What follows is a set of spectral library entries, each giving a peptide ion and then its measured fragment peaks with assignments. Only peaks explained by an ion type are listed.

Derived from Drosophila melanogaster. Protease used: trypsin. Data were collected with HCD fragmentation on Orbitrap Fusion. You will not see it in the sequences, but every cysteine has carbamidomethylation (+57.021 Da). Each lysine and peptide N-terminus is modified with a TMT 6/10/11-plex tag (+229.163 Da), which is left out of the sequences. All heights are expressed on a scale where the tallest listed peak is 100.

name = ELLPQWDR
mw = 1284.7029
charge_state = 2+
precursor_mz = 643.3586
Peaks
112.087,12 immonium R-NH3
158.092,19 y1-NH3
159.091,33 immonium W
175.119,97 y1
230.170,52 whole tag
273.119,9 y2-NH3
331.217,18 a1
359.211,51 b1
412.197,10 int PQW
459.198,16 y3-NH3
472.297,67 b2
476.225,11 y3
527.224,11 int PQWD
557.387,13 a3
585.381,100 b3
604.284,9 y4
684.311,35 y5-NH3
701.337,35 y5
810.495,20 b5
927.506,31 y7
Estimated confidence: high

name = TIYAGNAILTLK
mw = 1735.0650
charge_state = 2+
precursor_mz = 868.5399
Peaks
136.075,9 immonium Y
230.169,100 whole tag
243.108,8 int AGN
303.222,17 a1
314.145,6 int AGNA
331.217,59 b1
376.275,62 y1
416.307,18 a2
426.290,8 b2-H2O
444.301,43 b2
489.359,20 y2
579.370,11 a3
590.407,28 y3
607.364,28 b3
678.401,18 b4
703.490,28 y4
735.422,9 b5
816.574,12 y5
849.466,23 b6
892.509,9 a7
920.503,31 b7
921.504,36 b7 isotope
1033.589,21 b8
1058.677,5 y8
1129.712,7 y9
1146.673,6 b9
1292.771,6 y10
Estimated confidence: high

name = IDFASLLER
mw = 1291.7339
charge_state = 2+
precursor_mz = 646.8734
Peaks
112.087,10 immonium R-NH3
120.081,21 immonium F
158.092,16 y1-NH3
175.119,100 y1
201.122,6 int SL
215.138,8 int LE-CO
230.170,77 whole tag
243.134,6 int LE
287.134,10 y2-NH3
304.161,8 y2
315.259,22 a1
334.139,8 int DFA
343.254,19 b1
458.280,55 b2
605.349,19 b3
617.362,7 y5
676.386,31 b4
688.396,7 y6
735.422,6 a5
745.406,24 b5-H2O
763.417,58 b5
835.466,61 y7
848.505,13 a6
858.490,18 b6-H2O
876.503,39 b6
950.489,32 y8
989.585,15 b7
1118.628,8 b8
Estimated confidence: high

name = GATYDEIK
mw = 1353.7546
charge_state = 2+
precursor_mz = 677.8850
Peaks
136.076,3 immonium Y
230.170,95 whole tag
245.076,3 int DE
259.196,8 a1
279.097,2 int YD
287.191,24 b1
330.233,20 a2
358.228,29 b2
376.275,58 y1
380.144,3 int TYD
408.139,4 int YDE
431.281,11 a3
441.266,3 b3-H2O
459.276,26 b3
489.359,31 y2
509.187,3 int TYDE
594.345,12 a4
600.392,9 y3-H2O
604.330,3 b4-H2O
618.402,46 y3
622.339,16 b4
668.879,8 parent-H2O++
719.355,3 b5-H2O
733.429,21 y4
737.366,100 b5
838.414,24 a6
848.398,2 b6-H2O
866.409,75 b6
896.493,15 y5
951.497,10 a7
979.491,23 b7
997.531,13 y6
1068.577,9 y7
Estimated confidence: high